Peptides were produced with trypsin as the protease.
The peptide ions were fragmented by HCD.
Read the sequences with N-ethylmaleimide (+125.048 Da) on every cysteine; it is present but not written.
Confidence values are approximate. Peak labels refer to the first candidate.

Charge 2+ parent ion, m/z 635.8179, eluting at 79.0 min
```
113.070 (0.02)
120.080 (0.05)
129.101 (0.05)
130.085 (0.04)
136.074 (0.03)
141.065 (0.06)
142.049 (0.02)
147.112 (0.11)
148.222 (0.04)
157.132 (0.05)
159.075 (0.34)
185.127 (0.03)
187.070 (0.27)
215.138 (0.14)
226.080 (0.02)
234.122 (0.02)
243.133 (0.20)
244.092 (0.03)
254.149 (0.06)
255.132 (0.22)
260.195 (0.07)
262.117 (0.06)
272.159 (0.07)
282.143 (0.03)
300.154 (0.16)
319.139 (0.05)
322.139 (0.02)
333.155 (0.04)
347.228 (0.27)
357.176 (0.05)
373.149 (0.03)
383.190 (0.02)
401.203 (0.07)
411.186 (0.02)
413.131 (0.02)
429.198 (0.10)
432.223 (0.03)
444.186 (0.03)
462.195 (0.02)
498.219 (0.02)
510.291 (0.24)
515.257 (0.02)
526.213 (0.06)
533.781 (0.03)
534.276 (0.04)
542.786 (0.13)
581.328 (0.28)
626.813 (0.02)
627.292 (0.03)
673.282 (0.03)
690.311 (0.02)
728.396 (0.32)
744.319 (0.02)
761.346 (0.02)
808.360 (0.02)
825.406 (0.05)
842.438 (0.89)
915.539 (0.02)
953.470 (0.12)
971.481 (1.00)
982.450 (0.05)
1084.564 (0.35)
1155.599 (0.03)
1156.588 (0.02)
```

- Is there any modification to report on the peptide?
  Yes, modified as follows: deamidation on N1.

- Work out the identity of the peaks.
  immonium F 120.080; y1-H2O 129.101; y1-NH3 130.085; immonium Y 136.074; y1 147.112; int(AL-CO) 157.132; a2 159.075; int(AL) 185.127; b2 187.070; int(LE-CO) 215.138; int(EN-H2O) 226.080; int(NF-CO) 234.122; int(LE) 243.133; int(EN) 244.092; y2 260.195; int(NF) 262.117; a3 272.159; b3-H2O 282.143; b3 300.154; int(AYS) 322.139; int(NFA) 333.155; y3 347.228; int(LEN) 357.176; a4 401.203; b4-H2O 411.186; b4 429.198; int(ENFA) 462.195; y4 510.291; b5-NH3 526.213; y9-H2O++ 533.781; y9-NH3++ 534.276; y9++ 542.786; y5 581.328; prec-H2O++ 626.813; b6-NH3 673.282; b6 690.311; y6 728.396; b7-NH3 744.319; b7 761.346; y7-NH3 825.406; y7 842.438; y8-H2O 953.470; y8 971.481; y9 1084.564; y10 1155.599

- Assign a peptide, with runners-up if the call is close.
  N[Deamidated]ALENFAYSLK
Assignment confidence: 0.95

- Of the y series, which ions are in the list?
  y1, y2, y3, y4, y5, y6, y7, y8, y9 and y10.

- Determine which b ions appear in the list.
  b2, b3, b4, b6 and b7.